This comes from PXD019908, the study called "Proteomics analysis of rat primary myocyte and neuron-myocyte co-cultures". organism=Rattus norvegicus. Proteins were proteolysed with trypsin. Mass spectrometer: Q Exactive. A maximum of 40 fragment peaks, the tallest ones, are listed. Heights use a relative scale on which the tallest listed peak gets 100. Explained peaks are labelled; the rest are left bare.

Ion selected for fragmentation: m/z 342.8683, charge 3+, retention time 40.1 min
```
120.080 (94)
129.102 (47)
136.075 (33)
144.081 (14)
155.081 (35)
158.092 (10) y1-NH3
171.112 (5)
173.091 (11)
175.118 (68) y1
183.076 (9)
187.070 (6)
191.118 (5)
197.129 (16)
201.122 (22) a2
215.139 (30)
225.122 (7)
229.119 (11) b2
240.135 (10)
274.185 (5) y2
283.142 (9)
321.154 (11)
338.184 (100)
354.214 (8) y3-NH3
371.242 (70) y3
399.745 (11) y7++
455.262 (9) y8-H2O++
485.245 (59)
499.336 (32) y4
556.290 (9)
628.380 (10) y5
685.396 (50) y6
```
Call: VELGEKPVR
How sure: very high
Molecular formula: C45H79N13O14
Calculated mass: 1025.5869 Da
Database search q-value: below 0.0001
Protein match: Extended synaptotagmin-1 (Esyt1, Q9Z1X1)
Position in protein: 176-184
Organism: Rattus norvegicus
Observed mass: 1025.583 Da